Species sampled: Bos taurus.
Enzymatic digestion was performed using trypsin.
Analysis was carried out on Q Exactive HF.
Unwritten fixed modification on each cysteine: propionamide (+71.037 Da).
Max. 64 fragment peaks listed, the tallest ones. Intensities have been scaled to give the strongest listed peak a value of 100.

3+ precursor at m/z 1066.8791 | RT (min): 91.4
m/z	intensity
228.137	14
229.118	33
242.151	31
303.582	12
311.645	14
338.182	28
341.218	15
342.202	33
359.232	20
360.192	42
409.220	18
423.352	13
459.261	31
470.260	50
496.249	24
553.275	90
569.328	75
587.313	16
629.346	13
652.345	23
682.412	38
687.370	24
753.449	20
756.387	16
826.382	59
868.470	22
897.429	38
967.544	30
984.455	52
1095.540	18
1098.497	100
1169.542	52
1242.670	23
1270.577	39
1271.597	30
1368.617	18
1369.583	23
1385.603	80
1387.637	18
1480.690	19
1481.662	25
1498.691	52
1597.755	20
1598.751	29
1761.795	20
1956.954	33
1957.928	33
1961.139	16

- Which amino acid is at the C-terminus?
  Arginine, symbol R.

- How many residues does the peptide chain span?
  The peptide has 30 residues.

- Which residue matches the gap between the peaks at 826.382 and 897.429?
  Measured gap 71.047 versus residue mass 71.037: a match to alanine (A).

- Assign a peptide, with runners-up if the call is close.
  DILQVLADVFGAPVYVIDTANSACVGSAYR (confidence 99%)

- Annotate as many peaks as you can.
  1098.497: y10+, 553.275: y5+, 1385.603: y13+, 569.328: b5+, 826.382: y7+, 984.455: y9+, 1169.542: y11+, 1498.691: y14+, 470.260: b4+, 360.192: int(PVY), 1270.577: y12+, 682.412: b6+, 897.429: y8+, 1956.954: y18+, 229.118: b2+, 342.202: b3+, 242.151: int(LQ), 459.261: int(PVYV), 967.544: b9+, 1598.751: y15+ 13C, 338.182: y2+, 1481.662: y14-NH3+, 496.249: y4+, 687.370: int(PVYVID), 652.345: y6+, 1242.670: b12+, 868.470: b8+, 1597.755: y15+, 753.449: b7+, 1480.690: y14-H2O+, 409.220: y3+, 341.218: int(LQV)

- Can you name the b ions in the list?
  b2, b3, b4, b5, b6, b7, b8, b9 and b12.

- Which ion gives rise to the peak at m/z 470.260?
  Identity of m/z 470.260: b4+ - the first 4 residues (DILQ), charge 1+.

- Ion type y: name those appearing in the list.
  y2, y3, y4, y5, y6, y7, y8, y9, y10, y11, y12, y13, y14, y15 and y18.